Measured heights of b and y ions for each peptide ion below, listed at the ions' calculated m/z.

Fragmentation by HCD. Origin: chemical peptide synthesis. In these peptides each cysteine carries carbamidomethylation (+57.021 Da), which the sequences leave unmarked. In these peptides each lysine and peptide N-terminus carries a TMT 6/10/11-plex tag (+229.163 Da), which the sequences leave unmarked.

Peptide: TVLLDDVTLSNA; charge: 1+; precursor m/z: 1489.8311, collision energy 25
331.218: 7 b1
430.286: 26 b2
543.370: 26 b3
656.454: 40 b4
771.481: 59 b5
886.508: 96 b6
985.577: 100 b7
1086.624: 87 b8
1199.708: 72 b9
1286.740: 63 b10
1400.783: 31 b11

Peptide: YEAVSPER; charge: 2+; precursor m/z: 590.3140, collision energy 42
175.119: 100 y1
393.234: 31 b1
401.214: 23 y3
488.246: 15 y4
522.276: 60 b2
587.315: 11 y5
593.313: 84 b3
658.352: 38 y6
692.382: 50 b4
779.414: 41 b5
787.394: 26 y7

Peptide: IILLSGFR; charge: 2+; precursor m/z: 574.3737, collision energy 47
175.119: 79 y1
322.187: 8 y2
343.254: 91 b1
379.209: 14 y3
456.338: 100 b2
466.241: 14 y4
569.422: 79 b3
579.325: 14 y5
682.506: 19 b4
692.409: 15 y6
769.539: 8 b5
805.493: 21 y7
826.560: 6 b6

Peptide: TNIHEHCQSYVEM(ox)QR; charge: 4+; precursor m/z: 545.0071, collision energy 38
175.119: 20 y1
290.131: 1 y4^2
303.178: 18 y2
321.173: 4 b6^3
331.218: 5 b1
339.666: 6 y5^2
348.206: 14 b4^2
374.517: 14 b7^3
412.727: 21 b5^2
417.203: 40 b8^3
421.197: 1 y6^2
445.261: 34 b2
446.214: 36 b9^3
450.213: 31 y3
481.256: 89 b6^2
500.568: 2 b10^3
558.345: 35 b3
561.272: 69 b7^2
579.255: 100 y4
625.301: 59 b8^2
668.303: 2 b14^3
668.817: 56 b9^2
678.324: 60 y5
695.404: 24 b4
750.349: 10 b10^2
799.883: 1 b11^2
824.446: 40 b5
841.387: 14 y6
864.404: 16 b12^2
928.419: 9 y7
961.505: 10 b6

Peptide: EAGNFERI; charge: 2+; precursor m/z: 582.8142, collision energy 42
132.102: 5 y1
288.203: 30 y2
359.213: 41 b1
417.246: 3 y3
430.250: 24 b2
487.271: 29 b3
517.267: 10 b7^2
564.314: 4 y4
601.314: 100 b4
678.357: 2 y5
735.378: 7 y6
748.383: 28 b5
806.416: 22 y7
877.425: 22 b6

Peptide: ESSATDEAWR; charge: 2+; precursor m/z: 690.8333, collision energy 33
175.119: 67 y1
359.213: 33 b1
432.235: 44 y3
561.278: 100 y4
604.314: 11 b4
820.389: 56 b6
949.431: 22 b7
1020.468: 22 b8
1022.454: 11 y9

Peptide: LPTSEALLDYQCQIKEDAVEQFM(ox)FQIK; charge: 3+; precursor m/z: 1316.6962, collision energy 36
343.254: 100 b1
376.276: 53 y1
440.307: 3 b2
489.360: 24 y2
541.355: 7 b3
617.418: 17 y3
628.387: 6 b4
757.429: 19 b5
764.487: 17 y4
828.466: 23 b6
911.522: 4 y5
941.551: 23 b7
1044.066: 3 y13^2
1054.635: 14 b8
1058.591: 4 y6
1100.608: 1 y14^2
1110.111: 9 b15^2
1169.661: 32 b9
1174.632: 7 b16^2
1186.649: 4 y7
1232.146: 22 b17^2
1244.653: 2 y16^2
1267.664: 12 b18^2
1308.682: 3 y17^2
1315.692: 5 y8
1332.725: 6 b10
1381.720: 6 b20^2
1414.760: 2 y9
1445.749: 4 b21^2
1447.727: 2 y19^2
1460.783: 4 b11
1485.797: 4 y10
1504.269: 1 y20^2
1519.283: 3 b22^2
1560.811: 2 y21^2
1592.801: 1 b23^2
1600.824: 2 y11
1620.814: 2 b12
1729.867: 1 y12
1748.873: 2 b13
1754.891: 1 y25^2
1803.417: 1 y26^2
1861.957: 1 b14

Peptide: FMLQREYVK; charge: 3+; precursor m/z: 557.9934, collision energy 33
238.176: 3 y2^2
376.276: 100 y1
377.239: 22 b1
453.265: 42 b5^2
462.279: 14 y5^2
475.344: 64 y2
508.279: 42 b2
517.786: 28 b6^2
526.309: 8 y6^2
582.851: 11 y7^2
599.318: 14 b7^2
621.363: 53 b3
638.407: 53 y3
648.371: 36 y8^2
648.852: 33 b8^2
749.422: 47 b4
767.450: 44 y4

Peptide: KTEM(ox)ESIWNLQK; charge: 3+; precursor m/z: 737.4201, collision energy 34
252.671: 1 y2^2
294.218: 5 b1^2
309.213: 4 y3^2
344.742: 5 b2^2
376.276: 79 y1
409.263: 34 b3^2
482.781: 8 b4^2
504.334: 100 y2
515.816: 18 y6^2
547.302: 29 b5^2
559.332: 35 y7^2
587.428: 8 b1
590.818: 85 b6^2
617.418: 62 y3
647.360: 61 b7^2
688.476: 1 b2
731.461: 82 y4
740.400: 21 b8^2
797.421: 28 b9^2
817.518: 5 b3
853.963: 7 b10^2
917.541: 45 y5
917.992: 2 b11^2
964.554: 2 b4
1030.625: 7 y6
1093.596: 2 b5
1117.657: 7 y7
1180.628: 4 b6
1246.699: 2 y8
1293.712: 5 b7

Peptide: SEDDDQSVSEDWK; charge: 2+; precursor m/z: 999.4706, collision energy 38
317.202: 19 b1
376.276: 48 y1
446.245: 16 b2
561.272: 38 b3
562.355: 100 y2
604.311: 4 y8^2
676.299: 33 b4
719.338: 5 y10^2
791.326: 52 b5
806.425: 6 y4
893.457: 15 y5
919.384: 13 b6
992.525: 5 y6
1006.416: 16 b7
1079.557: 6 y7
1105.485: 7 b8
1192.517: 3 b9
1207.616: 5 y8
1321.559: 3 b10
1322.643: 4 y9
1436.586: 11 b11
1622.666: 1 b12

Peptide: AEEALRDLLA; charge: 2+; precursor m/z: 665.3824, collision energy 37
203.139: 13 y2
301.207: 16 b1
430.250: 22 b2
450.261: 19 b6^2
450.761: 6 y8^2
507.775: 100 b7^2
559.292: 26 b3
564.317: 26 b8^2
587.351: 10 y5
620.859: 27 b9^2
630.330: 74 b4
700.435: 9 y6
743.414: 46 b5
771.472: 27 y7
900.515: 23 y8
1029.557: 28 y9